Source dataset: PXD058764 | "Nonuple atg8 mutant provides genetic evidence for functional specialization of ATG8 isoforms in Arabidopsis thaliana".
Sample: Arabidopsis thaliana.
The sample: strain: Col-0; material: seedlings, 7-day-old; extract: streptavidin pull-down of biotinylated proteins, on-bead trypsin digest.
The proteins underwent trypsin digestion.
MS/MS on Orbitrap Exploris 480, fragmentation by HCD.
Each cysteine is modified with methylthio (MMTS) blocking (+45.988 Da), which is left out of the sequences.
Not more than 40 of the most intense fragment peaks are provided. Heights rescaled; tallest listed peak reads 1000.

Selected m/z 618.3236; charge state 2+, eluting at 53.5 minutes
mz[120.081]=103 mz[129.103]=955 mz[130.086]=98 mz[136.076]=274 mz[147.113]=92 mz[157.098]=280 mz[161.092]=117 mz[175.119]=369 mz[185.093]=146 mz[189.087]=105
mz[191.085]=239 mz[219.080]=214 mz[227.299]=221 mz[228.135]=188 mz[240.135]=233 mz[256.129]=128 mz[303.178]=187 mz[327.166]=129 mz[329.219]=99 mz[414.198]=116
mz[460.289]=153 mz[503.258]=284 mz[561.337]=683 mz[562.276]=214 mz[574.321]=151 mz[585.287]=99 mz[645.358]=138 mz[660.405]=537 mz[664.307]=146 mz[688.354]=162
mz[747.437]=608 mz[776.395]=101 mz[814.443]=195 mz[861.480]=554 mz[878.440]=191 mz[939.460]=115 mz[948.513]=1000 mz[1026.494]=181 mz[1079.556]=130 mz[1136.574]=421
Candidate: VGMSNSVTTAIR (firm)
Elemental formula: C50H90N16O18S | Theoretical neutral mass: 1234.6340 Da | Precursor error: -1.1 ppm | Explained intensity: 59% | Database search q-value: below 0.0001 | Order taken from the database: T9-I11
Ion assignments:
y9 948.513
a2 129.103
y5 561.337
y7 747.437
y8 861.480
y6 660.405
y11 1136.574
y1 175.119
b2 157.098
internal MS-CO 191.085
internal MS 219.080
y4 460.289
y10 1079.556